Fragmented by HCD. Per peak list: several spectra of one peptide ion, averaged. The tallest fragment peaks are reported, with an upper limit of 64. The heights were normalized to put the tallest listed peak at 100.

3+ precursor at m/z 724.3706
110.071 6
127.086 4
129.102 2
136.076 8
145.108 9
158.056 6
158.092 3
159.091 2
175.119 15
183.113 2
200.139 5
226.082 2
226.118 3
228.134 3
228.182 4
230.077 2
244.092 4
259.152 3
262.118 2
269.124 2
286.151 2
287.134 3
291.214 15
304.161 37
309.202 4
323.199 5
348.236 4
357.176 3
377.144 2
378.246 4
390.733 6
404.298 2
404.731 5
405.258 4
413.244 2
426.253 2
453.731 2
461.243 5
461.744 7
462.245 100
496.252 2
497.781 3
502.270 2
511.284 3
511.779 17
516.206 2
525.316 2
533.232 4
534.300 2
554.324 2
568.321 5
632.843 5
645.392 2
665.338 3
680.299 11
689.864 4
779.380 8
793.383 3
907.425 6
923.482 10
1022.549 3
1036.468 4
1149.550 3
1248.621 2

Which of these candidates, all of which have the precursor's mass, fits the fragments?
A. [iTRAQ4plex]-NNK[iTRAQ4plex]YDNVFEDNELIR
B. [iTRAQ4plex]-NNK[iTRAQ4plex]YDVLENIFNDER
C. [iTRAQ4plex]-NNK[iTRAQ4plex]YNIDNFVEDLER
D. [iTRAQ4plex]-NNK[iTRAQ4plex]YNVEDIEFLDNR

B, peptide [iTRAQ4plex]-NNK[iTRAQ4plex]YDVLENIFNDER. How many b and y ions does each candidate match? 8 for A, 20 for B, 9 for C and 10 for D.

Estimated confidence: 99%
Marked peaks: imm. Y = 136.076; intact tag = 145.108; y1-17 = 158.092; y1 = 175.119; int. NI-28 = 200.139; int. EN-18 = 226.082; int. NI = 228.134; int. ND = 230.077; int. EN = 244.092; b1 = 259.152; int. FN = 262.118; y2-18 = 286.151; y2-17 = 287.134; y2 = 304.161; b3^2+ = 323.199; int. LEN = 357.176; int. FND = 377.144; b4^2+ = 404.731; b5-17^2+ = 453.731; b5^2+ = 462.245; b6^2+ = 511.779; y4-17 = 516.206; y4 = 533.232; b7^2+ = 568.321; b8^2+ = 632.843; b3 = 645.392; int. NK[iTRAQ4plex]YD = 665.338; y5 = 680.299; b9^2+ = 689.864; y6 = 793.383; y7 = 907.425; b5 = 923.482; b6 = 1022.549; y8 = 1036.468; y9 = 1149.550; y10 = 1248.621